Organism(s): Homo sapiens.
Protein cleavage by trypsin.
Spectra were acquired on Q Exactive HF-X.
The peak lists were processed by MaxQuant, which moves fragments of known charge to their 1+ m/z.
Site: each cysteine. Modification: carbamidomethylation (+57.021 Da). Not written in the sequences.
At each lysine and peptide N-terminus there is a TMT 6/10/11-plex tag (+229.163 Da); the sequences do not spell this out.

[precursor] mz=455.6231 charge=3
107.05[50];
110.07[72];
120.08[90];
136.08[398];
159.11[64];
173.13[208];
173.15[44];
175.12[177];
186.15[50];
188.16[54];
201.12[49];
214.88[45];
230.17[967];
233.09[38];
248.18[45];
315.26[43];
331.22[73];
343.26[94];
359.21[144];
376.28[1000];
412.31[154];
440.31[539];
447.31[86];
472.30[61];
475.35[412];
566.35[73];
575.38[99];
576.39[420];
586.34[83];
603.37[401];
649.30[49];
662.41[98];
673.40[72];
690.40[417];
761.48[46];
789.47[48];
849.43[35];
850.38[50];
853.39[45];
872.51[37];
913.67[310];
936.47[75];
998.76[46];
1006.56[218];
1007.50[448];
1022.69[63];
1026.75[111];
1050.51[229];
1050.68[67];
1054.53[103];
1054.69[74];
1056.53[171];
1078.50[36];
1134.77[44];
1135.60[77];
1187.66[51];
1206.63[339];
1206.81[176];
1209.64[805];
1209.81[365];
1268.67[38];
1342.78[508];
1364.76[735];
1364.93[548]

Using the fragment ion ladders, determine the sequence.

Taking the precursor at m/z 455.6231 with its charge of 3+, we get a neutral mass of 1363.847 Da.

y series, C-terminal residue first, counted from water plus a proton (19.018):
y1 376.28: +357.26 = K(+229.16)
y2 475.35: +99.07 = V
y3 576.39: +101.04 = T
Remaining mass between the last y ion and MH+: 788.46 = an unread stretch

The b series is read from the N-terminus and starts from a proton (1.007):
b2 440.31: +439.30 = tentatively L/I + P, after taking off the terminal +229.16, order unknown
b3 603.37: +163.06 = Y
b4 690.40: +87.03 = S
b5 789.47: +99.07 = V
MH+ - H2O - last b ion: 557.37 = an unread stretch

Together the steps give <439.30>YSVTVK, with each open stretch written as its mass.

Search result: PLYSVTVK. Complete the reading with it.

The gap of 439.30 is [+229.1629]-PL, calculated 439.300.
The peptide's calculated mass is 1363.848 Da.

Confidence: 99%
Fragment matches: 136.08: imm Y, 230.17: intact tag, 376.28: y1, 412.31: a2, 440.31: b2, 475.35: y2, 575.38: a3, 576.39: y3, 603.37: b3, 662.41: a4, 690.40: b4, 761.48: a5, 789.47: b5, 872.51: b6-H2O